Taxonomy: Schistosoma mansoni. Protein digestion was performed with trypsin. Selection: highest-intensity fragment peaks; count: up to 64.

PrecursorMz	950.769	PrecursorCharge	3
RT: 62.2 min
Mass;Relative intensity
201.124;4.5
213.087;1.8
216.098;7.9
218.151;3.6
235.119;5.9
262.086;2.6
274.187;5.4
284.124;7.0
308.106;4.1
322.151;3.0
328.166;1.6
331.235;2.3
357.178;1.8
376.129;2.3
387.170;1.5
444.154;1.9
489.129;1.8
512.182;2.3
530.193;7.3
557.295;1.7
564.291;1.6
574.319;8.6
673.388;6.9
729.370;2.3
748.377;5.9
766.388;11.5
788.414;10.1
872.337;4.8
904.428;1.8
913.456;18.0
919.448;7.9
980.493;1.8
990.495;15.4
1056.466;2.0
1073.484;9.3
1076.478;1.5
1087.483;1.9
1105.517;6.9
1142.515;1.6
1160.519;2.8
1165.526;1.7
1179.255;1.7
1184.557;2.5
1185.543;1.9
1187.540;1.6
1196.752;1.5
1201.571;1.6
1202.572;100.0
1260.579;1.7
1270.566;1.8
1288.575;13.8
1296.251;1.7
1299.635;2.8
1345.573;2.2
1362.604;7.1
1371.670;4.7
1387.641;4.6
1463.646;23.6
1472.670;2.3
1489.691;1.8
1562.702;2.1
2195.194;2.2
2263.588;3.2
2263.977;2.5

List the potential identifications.
1. SPHPFTVFC(+57.02)SQVTC(+57.02)PDAMDVNELAK | 99%

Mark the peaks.
mz,ion
218.15,y2
331.24,y3
574.32,y5
673.39,y6
788.41,y7
919.45,y8
990.50,y9
1105.52,y10
1202.57,y11
1362.60,y12
1463.65,y13
322.15,b3
766.39,b7
913.46,b8
1073.48,b9
1160.52,b10
1288.58,b11
1387.64,b12
201.12,y2-NH3
557.30,y5-NH3
1184.56,y11-H2O
1185.54,y11-NH3
1345.57,y12-NH3
748.38,b7-H2O
1142.52,b10-H2O
1270.57,b11-H2O
1260.58,a11
213.09,internal PD
216.10,internal SQ
235.12,internal PH
262.09,internal TC(+57.02)
284.12,internal PDA
308.11,internal FC(+57.02)
357.18,internal NEL
376.13,internal C(+57.02)SQ
444.15,internal C(+57.02)PDA
530.19,internal PDAMD

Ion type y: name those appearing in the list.
y2, y3, y5, y6, y7, y8, y9, y10, y11, y12 and y13.